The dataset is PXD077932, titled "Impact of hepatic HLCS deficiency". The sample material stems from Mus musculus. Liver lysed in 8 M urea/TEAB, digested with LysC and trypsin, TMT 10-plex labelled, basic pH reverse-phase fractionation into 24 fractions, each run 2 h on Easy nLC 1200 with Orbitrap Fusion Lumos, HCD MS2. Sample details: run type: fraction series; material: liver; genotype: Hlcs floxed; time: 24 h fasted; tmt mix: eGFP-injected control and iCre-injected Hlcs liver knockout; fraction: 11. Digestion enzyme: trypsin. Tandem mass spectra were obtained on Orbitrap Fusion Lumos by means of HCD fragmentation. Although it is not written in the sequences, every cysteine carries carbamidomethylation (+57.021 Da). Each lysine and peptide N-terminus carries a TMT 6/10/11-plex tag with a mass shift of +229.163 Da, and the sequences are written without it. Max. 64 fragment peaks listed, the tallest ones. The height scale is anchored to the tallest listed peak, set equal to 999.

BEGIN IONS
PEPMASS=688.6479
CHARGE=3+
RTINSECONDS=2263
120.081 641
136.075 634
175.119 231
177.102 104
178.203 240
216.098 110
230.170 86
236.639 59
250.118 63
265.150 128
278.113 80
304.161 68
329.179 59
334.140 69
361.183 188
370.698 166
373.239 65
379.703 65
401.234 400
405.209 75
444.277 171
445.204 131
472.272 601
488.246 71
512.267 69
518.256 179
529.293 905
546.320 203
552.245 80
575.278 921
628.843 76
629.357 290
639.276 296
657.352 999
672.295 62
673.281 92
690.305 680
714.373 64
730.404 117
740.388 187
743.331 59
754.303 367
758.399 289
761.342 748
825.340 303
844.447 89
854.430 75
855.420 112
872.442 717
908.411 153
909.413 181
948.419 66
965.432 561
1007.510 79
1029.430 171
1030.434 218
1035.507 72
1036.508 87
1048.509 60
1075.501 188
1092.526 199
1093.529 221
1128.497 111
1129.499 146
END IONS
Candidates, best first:
* GNAGQTNYGFAN(deam)STM(ox)ER	99%
Elemental formula: C82[13C]4H131N24[15N]O32S
Calculated monoisotopic mass: 2062.9217 Da
Precursor mass error: +0.1 ppm
Explained intensity: 85%
Backbone bonds with an ion: 14 of 16
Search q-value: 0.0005
From protein: Fatty acid synthase (Fasn, P19096)
Protein positions: 2020-2036
Protein's organism: Mus musculus
Order taken from the database: G1-N2, T14-M15
Fragment annotation: 120.08 imm. F; 136.08 imm. Y; 175.12 y1; 216.10 internal TN; 230.17 tag ion; 250.12 internal NY-28; 278.11 internal NY; 304.16 y2; 334.14 internal FAN(deam); 373.24 a2; 401.23 b2; 444.28 a3; 472.27 b3; 488.25 y4-64; 512.27 b4-17; 529.29 b4; 552.25 y4; 575.28 y5-64; 629.36 a5; 639.28 y5; 657.35 b5; 690.31 y6-64; 730.40 a6; 740.39 b6-18; 754.30 y6; 758.40 b6; 761.34 y7-64; 825.34 y7; 844.45 a7; 854.43 b7-18; 855.42 b7-17; 872.44 b7; 908.41 y8-64; 965.43 y9-64; 1007.51 a8; 1029.43 y9; 1030.43 y9+i; 1035.51 b8; 1036.51 b8+i; 1075.50 b9-17; 1092.53 b9; 1093.53 b9+i; 1128.50 y10-64; 1129.50 y10-64+i